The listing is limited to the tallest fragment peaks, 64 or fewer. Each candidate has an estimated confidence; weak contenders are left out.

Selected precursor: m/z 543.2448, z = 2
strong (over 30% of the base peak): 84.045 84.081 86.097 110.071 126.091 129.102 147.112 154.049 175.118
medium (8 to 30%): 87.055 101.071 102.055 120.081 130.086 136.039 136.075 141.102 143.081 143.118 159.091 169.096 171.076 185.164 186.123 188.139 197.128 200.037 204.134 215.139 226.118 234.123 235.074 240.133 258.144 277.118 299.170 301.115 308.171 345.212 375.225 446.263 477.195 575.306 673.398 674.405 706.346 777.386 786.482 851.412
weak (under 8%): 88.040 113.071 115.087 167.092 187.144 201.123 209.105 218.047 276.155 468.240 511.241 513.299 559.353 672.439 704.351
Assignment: SM(+15.99)FEEAVEK [0.99]
Modified residues: oxidation on M2; Monoisotopic mass: 1084.4747 Da; Intensity explained: 37%; Bonds covered: 7 of 8; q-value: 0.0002; Species: Phaeodactylum tricornutum; Precursor neutral mass: 1084.475 Da; Order not fixed by the main ion series: S1-M2
Ions assigned: imm. E-H2O at 84.05 | imm. K-NH3 at 84.08 | imm. E at 102.06 | imm. F at 120.08 | y_1-H2O at 129.10 | y_1-NH3 at 130.09 | y_1 at 147.11 | b_2-CH4SO at 171.08 | b_2 at 235.07 | y_2-H2O at 258.14 | y_2 at 276.16 | y_3 at 375.23 | y_4 at 446.26 | y_5 at 575.31 | y_6 at 704.35 | y_7 at 851.41

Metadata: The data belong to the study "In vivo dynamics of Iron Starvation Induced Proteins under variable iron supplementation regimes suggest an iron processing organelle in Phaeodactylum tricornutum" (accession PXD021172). Sample organism: Phaeodactylum tricornutum. Experimental condition: material: cells. Enzyme used for proteolysis: trypsin. These spectra were measured on Q Exactive Plus.